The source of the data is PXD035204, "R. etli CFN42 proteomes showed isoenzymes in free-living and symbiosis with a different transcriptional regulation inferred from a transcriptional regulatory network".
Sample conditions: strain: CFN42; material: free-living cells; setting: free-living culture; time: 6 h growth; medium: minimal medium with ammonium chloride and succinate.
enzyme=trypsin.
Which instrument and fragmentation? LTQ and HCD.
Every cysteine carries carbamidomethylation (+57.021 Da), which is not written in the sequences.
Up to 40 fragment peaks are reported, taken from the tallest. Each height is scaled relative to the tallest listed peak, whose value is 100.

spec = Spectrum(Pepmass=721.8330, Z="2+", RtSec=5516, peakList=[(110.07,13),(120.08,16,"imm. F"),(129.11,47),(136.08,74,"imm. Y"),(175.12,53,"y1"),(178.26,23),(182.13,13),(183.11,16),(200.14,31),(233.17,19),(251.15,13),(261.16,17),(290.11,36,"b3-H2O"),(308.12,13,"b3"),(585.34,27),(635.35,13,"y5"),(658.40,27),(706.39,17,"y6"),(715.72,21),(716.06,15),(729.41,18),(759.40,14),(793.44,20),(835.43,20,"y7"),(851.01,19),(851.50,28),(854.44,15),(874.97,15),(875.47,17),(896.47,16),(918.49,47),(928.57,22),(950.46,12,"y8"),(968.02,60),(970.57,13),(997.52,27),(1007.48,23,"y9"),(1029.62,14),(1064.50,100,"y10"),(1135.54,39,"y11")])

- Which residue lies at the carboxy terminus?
  The residue is arginine (R).

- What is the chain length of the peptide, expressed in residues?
  14 residues in total.

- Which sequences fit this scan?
  GSYAGGDEAAFIER
Estimated confidence: very strong, 99%

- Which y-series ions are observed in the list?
  y1, y5, y6, y7, y8, y9, y10 and y11.

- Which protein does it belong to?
  Probable transcriptional regulator protein, GntR family (RHE_CH00340, Q2KDC4), residues 128 to 141.

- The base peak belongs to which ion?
  That peak, m/z 1064.50, is y10: the last 10 residues (GGDEAAFIER), charge 1+.